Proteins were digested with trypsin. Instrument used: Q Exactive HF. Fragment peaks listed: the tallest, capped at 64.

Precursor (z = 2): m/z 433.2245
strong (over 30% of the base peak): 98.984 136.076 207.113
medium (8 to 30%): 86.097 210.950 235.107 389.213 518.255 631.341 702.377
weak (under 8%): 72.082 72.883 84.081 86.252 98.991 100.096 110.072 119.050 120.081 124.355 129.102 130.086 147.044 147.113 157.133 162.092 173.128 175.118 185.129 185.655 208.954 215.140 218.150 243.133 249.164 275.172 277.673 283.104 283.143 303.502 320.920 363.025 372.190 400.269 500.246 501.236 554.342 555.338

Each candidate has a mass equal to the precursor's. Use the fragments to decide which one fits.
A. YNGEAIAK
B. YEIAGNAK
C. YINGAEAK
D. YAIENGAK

D
How many b and y ions does each candidate match? 3 for A, 4 for B, 3 for C and 8 for D.

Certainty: 0.99
Fragment annotation: 84.081 imm K-NH3, 86.097 imm L/I, 129.102 y1-H2O+, 130.086 y1-NH3+, 136.076 imm Y, 147.113 y1+, 157.133 internal AI-CO, 185.129 internal AI, 207.113 a2+, 215.140 internal IE-CO, 218.150 y2+, 235.107 b2+, 243.133 internal IE, 275.172 y3+, 372.190 y4-NH3+, 389.213 y4+, 500.246 y5-H2O+, 518.255 y5+, 631.341 y6+, 702.377 y7+